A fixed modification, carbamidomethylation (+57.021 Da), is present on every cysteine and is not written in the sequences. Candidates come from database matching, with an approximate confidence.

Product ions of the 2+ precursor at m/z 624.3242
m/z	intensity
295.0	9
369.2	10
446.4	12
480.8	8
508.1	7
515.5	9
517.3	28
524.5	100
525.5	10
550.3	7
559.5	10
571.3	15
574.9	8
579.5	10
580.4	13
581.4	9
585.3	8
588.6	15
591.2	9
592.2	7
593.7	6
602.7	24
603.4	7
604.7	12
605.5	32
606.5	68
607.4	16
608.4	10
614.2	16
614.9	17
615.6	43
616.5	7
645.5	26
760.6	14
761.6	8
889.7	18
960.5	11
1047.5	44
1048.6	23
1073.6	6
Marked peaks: y4 446.4 | y5 +A 517.3 | y6 +K 645.5 | y7 +D 760.6 | y8 +E 889.7 | y9 +A 960.5 | y9++ 480.8 | y10 +S 1047.5 | y10++ 524.5 | b6 603.4 | b11 1073.6 | b6-H2O 585.3 | parent-H2O++ 615.6 | y7 iso1 761.6 | y10 iso1 1048.6
Candidate peptides:
1. TVSAEDKAAAER, firm, 99%
Modifications: none
Molecular formula: C50H86N16O21
Precursor neutral mass: 1246.634 Da
Order not fixed by the main ion series: T1-V2, A9-E11

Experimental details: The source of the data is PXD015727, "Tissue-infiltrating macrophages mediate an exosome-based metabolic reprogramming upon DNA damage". Derived from Mus musculus. Recorded for this sample: run type: fraction series; material: bone marrow-derived macrophage conditioned medium; medium: serum-free medium; time: 24 hours culture; extract: SDS-PAGE gel slices, in-gel trypsin digest. The peptides result from digestion with trypsin. Analysis was carried out on LTQ Orbitrap. Fragments were measured at unit resolution, so match them within 0.5 m/z.